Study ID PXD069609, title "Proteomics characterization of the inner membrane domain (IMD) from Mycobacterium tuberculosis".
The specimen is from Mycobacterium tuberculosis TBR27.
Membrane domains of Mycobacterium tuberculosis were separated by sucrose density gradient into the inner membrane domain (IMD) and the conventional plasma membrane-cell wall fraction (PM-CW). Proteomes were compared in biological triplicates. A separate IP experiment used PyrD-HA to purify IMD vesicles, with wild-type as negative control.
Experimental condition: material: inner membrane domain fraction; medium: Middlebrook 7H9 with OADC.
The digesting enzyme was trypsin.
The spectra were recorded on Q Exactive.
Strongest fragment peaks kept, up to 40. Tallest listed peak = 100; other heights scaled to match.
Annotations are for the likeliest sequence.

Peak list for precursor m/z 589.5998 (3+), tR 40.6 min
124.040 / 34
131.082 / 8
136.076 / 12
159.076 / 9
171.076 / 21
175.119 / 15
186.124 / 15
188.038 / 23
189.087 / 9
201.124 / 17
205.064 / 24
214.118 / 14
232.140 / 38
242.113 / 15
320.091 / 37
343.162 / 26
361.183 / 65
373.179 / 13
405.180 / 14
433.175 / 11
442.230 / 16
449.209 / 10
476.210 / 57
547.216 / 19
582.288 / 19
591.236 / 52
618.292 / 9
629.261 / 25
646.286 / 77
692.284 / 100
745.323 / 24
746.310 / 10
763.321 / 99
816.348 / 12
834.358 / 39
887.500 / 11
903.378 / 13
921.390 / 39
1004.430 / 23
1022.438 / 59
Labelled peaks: 692.284 [y6] | 763.321 [y7] | 646.286 [b6] | 361.183 [y3] | 1022.438 [y10] | 476.210 [y4] | 591.236 [y5] | 921.390 [y9] | 834.358 [y8] | 232.140 [y2] | 320.091 [b3] | 343.162 [internal DIN] | 629.261 [b6-NH3] | 205.064 [b2] | 1004.430 [y10-H2O] | 171.076 [internal TS-H2O] | 582.288 [b6-CH4SO] | 547.216 [b5] | 201.124 [internal VT] | 442.230 [internal DINV] | 175.119 [y1] | 186.124 [internal NV-CO] | 214.118 [internal NV] | 405.180 [a4] | 903.378 [y9-H2O] | 816.348 [y8-H2O] | 433.175 [b4] | 159.076 [internal SA] | 618.292 [a6] | 189.087 [internal TS] | 131.082 [internal SA-CO]
Sequences that fit:
* GM(+15.99)DINVVTSAATDDEGR (confidence 99%)
Backbone bonds with an ion: 15 of 16
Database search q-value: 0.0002
From protein: Large ribosomal subunit protein uL5 (rplE, P9WH83)
Order not fixed by the main ion series: G1-M2